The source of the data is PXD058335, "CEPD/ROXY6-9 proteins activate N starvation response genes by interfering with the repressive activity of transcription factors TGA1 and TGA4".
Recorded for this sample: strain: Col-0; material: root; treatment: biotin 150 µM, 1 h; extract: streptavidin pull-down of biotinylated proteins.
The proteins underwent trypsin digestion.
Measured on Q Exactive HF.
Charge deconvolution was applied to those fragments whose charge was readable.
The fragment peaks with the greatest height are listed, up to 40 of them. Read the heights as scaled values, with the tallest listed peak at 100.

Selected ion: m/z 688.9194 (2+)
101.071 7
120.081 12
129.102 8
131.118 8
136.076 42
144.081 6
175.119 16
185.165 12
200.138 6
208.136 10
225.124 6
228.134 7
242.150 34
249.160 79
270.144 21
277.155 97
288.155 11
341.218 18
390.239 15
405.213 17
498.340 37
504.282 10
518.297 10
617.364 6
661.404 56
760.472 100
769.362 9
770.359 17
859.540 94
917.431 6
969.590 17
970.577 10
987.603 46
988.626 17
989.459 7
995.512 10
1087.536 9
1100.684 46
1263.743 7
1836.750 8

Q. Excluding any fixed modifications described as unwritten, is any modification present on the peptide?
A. Modifications to report: none.

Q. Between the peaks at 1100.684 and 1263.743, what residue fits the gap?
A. The match is tyrosine (Y): gap 163.059, residue mass 163.063.

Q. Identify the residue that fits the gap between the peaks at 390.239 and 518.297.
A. That is a gap of 128.058, so it matches glutamine (Q) (residue mass 128.059).

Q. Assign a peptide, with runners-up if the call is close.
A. IYLQVVYPILR (confidence 99%)

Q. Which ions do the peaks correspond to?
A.
y1: 175.119
y4: 498.340
y5: 661.404
y6: 760.472
y7: 859.540
y8: 987.603
y9: 1100.684
y10: 1263.743
b2: 277.155
b3: 390.239
b4: 518.297
b5: 617.364
y8-NH3: 970.577
a2: 249.160
QV-CO internal: 200.138
QV internal: 228.134
LQ internal: 242.150
LQV internal: 341.218
YLQ internal: 405.213
YLQV internal: 504.282
imm(Q): 101.071
imm(Y): 136.076

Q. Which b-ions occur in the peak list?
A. b2, b3, b4 and b5.